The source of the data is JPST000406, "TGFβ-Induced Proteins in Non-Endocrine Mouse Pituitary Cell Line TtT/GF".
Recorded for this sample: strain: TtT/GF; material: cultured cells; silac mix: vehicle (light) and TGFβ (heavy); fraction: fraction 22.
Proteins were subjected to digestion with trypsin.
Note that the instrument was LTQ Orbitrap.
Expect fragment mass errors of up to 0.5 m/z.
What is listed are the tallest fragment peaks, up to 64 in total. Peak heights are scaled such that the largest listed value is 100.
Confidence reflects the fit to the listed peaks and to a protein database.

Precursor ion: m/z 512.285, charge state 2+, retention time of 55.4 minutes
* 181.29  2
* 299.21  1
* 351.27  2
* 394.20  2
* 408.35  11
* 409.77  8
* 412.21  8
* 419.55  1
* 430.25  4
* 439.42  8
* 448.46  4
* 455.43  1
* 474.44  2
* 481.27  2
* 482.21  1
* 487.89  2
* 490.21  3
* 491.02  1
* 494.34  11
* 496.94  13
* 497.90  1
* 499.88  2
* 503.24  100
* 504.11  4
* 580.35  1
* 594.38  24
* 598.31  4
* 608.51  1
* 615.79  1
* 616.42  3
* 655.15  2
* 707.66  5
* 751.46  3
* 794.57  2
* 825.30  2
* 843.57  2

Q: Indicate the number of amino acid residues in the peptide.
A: A total of 10 residues.

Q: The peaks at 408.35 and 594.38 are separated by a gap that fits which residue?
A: Delta = 186.03; match: tryptophan (W) (residue mass 186.08).

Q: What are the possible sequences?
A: AGTSLWGGLR[+6.0201] (very strong)

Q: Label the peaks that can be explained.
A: 503.24 (prec-H2O++) | 594.38 (y5) | 408.35 (y4) | 439.42 (y8-H2O++) | 412.21 (b5-H2O) | 707.66 (y6) | 430.25 (b5) | 448.46 (y8++) | 598.31 (b6-H2O) | 616.42 (b6) | 351.27 (y3) | 843.57 (b9)

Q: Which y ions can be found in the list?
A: y3, y4, y5, y6 and y8.

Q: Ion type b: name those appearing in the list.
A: b5, b6 and b9.

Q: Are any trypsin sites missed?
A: Missed sites: 0.

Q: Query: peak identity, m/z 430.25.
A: For m/z 430.25, the assignment is b5: the first 5 residues (AGTSL), charge 1+.